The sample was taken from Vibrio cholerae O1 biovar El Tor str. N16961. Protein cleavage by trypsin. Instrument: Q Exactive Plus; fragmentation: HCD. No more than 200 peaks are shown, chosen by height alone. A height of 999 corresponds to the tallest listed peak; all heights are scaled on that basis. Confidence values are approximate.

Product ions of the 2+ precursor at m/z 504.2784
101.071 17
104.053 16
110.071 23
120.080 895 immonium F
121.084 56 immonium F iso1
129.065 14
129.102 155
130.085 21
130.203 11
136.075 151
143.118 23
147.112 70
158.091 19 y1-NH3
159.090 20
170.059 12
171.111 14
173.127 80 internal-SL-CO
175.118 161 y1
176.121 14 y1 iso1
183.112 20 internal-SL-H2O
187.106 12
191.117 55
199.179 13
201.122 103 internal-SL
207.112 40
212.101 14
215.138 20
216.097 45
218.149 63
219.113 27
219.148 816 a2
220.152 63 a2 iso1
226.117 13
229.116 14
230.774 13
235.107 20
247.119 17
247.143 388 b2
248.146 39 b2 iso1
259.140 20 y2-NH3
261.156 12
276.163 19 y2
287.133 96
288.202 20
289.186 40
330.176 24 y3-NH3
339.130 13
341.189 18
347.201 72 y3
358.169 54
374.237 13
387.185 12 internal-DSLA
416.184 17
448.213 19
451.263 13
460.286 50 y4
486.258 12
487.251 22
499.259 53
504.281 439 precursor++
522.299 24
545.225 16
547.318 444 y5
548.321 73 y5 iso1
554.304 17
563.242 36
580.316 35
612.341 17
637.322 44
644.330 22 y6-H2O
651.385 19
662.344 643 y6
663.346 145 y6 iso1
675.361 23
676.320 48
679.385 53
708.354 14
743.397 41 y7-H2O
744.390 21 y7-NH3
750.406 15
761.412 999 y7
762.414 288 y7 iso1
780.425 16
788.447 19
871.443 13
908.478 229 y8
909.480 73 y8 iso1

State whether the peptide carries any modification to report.
No, none.

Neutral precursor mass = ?
The neutral mass is 1006.542 Da, from (m/z − 1.00728) × 2.

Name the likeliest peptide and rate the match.
VFVDSLATR
Match confidence: 0.99

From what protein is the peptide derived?
Probable ATP-binding protein YbiT (VC_1520, Q9KRW4), residues 495 to 503.